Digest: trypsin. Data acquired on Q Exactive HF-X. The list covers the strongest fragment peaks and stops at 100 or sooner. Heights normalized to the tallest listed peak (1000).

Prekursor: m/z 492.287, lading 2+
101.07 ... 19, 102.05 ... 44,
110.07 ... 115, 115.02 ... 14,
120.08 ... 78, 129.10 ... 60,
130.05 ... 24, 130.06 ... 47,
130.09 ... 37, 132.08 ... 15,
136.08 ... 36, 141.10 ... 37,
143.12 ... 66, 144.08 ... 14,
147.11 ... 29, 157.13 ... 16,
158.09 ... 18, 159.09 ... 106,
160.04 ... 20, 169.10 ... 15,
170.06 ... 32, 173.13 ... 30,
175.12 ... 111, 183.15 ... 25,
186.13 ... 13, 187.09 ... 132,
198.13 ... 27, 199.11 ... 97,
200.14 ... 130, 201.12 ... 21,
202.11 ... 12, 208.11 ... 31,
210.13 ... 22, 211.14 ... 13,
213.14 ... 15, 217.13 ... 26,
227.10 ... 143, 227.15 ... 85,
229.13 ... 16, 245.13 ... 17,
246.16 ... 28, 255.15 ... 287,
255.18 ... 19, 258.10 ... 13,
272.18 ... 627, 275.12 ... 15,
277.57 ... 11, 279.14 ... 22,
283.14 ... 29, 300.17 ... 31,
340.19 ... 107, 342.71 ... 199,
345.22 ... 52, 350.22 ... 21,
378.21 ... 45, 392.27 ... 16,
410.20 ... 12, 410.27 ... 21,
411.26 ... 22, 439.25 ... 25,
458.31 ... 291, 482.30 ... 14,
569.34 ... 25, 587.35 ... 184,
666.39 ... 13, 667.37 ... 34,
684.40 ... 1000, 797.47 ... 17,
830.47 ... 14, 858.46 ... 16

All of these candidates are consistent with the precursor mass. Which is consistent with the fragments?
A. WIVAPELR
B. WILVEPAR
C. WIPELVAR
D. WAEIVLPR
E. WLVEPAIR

Answer: C
Matches (b and y ions) = 5 for A, 6 for B, 8 for C, 3 for D and 5 for E.

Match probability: 99%
Annotation:
* 175.12 = y1 +R
* 246.16 = y2 +A
* 345.22 = y3 +V
* 458.31 = y4 +L
* 587.35 = y5 +E
* 684.40 = y6 +P
* 342.71 = y6++
* 300.17 = b2 +WI
* 158.09 = y1-NH3
* 229.13 = y2-NH3
* 569.34 = y5-H2O
* 666.39 = y6-H2O
* 667.37 = y6-NH3
* 272.18 = a2
* 183.15 = int IP-CO
* 199.11 = int PE-CO
* 211.14 = int IP
* 227.10 = int PE
* 340.19 = int IPE
* 439.25 = int PELV
* 102.05 = immonium E
* 159.09 = immonium W